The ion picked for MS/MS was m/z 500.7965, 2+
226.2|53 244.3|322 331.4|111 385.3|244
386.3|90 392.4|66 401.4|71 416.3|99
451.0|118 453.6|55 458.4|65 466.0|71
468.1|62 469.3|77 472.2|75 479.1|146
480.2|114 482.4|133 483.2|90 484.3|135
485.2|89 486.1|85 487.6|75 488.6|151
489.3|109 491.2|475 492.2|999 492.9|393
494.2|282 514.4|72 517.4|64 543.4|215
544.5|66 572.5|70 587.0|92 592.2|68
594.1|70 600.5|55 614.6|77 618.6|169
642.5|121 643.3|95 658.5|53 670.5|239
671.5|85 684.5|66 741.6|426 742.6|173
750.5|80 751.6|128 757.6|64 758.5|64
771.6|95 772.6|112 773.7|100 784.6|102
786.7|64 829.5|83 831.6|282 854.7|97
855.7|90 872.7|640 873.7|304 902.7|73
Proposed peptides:
1. KMVVPDALK: strong
PTMs: none
Elemental formula: C45H81N11O12S
Calculated mass: 999.5787 Da
Error: -0.2 ppm
Intensity explained: 37%
Bonds covered: 6 of 8
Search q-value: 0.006
Protein match: 60S ribosomal protein L13a (SELMODRAFT_166650, D8QZG6)
Location: 122-130
Organism: Selaginella moellendorffii
Order taken from the database: P5-D6, A7-L8
Fragment annotation: y3 or a3 = 331.4; b4 = 458.4; precursor-H2O++ = 492.2; y5 = 543.4; y5 M+1 = 544.5; y6 = 642.5; b6 = 670.5; b6 M+1 = 671.5; y7 = 741.6; y7 M+1 = 742.6; b8 = 854.7; y8 = 872.7; y8 M+1 = 873.7

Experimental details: The sample derives from Selaginella moellendorffii. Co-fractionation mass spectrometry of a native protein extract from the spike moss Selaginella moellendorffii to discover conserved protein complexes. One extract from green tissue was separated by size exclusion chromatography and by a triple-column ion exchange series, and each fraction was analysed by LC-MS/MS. Sample details: run type: fraction series; material: green tissue; extract: native protein extract, size exclusion chromatography; fraction: SEC fraction 06. The peptides come from proteins digested with trypsin. The measurements were made on Orbitrap Fusion Lumos. Fragments were measured at unit resolution, so match them within 0.5 m/z.